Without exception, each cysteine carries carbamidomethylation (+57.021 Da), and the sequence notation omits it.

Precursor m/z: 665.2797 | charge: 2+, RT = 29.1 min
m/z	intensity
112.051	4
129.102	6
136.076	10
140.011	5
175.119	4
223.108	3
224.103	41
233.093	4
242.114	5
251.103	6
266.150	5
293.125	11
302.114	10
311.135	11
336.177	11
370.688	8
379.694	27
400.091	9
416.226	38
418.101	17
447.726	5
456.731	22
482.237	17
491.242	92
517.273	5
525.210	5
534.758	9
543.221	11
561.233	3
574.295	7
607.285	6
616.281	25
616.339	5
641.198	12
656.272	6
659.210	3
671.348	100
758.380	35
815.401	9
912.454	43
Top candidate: YSS[+79.9663]PGSPGTPGSR (secure)
Mods: phosphorylation on S3
Formula: C52H81N16O23P
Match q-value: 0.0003
Specificity: one end was not made by the enzyme
Order taken from the database: Y1-S2, P10-S12
Matched peaks: Y immonium at 136.076; y_1 at 175.119; a_2 at 223.108; internal-PGS-H2O at 224.103; b_2-H2O at 233.093; internal-PGS at 242.114; b_2 at 251.103; y_7^2 at 336.177; y_8-H2O^2 at 370.688; y_8^2 at 379.694; b_3-H2O at 400.091; y_4 at 416.226; b_3 at 418.101; y_10-H2O^2 at 447.726; y_10^2 at 456.731; y_11-H3PO4^2 at 491.242; y_5 at 517.273; y_12-H3PO4^2 at 534.758; b_6-H3PO4 at 561.233; y_6 at 574.295; b_6-H2O at 641.198; precursor-H2O^2 at 656.272; b_6 at 659.210; y_7 at 671.348; y_8 at 758.380; y_9 at 815.401; y_10 at 912.454

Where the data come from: Organism of origin: Homo sapiens. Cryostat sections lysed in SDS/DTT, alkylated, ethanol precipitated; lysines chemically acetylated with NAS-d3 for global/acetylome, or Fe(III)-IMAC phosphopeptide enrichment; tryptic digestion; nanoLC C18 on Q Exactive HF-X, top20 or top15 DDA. Recorded for this sample: material: brain tissue, entorhinal cortex; clinical group: Alzheimer's disease (Braak stage III-IV); extract: Fe(III)-IMAC phosphopeptide enrichment. For digestion, trypsin was used. Acquired with HCD fragmentation.